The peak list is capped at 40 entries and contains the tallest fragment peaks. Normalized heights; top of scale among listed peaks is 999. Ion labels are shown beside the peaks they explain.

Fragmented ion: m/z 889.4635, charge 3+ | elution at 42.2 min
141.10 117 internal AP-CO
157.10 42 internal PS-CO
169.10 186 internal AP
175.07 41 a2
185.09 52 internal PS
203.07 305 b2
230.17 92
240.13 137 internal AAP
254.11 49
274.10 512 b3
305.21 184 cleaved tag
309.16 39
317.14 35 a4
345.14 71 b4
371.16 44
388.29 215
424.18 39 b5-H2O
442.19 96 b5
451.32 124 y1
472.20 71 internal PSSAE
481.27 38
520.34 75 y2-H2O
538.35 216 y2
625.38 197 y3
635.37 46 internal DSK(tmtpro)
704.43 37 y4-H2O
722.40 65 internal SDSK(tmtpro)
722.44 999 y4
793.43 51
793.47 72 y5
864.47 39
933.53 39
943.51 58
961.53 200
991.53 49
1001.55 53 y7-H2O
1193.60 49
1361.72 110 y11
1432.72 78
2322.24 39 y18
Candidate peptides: {"SDAAPAASDSK(tmtpro)PSSAEPAPSSK(tmtpro)": "90%"}
Modifications: a TMTpro tag on K11 and a TMTpro tag on K22
Chemical formula: C100[13C]14H186N26[15N]4O42
Theoretical neutral mass: 2665.3692 Da
Matched intensity: 79%
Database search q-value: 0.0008
Source protein: Brain acid soluble protein 1 (Basp1, Q91XV3)
Protein positions: 160-181
Measured neutral mass: 2665.369 Da

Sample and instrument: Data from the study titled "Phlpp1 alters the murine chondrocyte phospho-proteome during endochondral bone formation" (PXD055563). The sample was prepared from Mus musculus. Sample conditions: material: chondrocytes; extract: total protein (unenriched); fraction: 03. Cleavage enzyme: trypsin. The measurements were made on Orbitrap Fusion Lumos.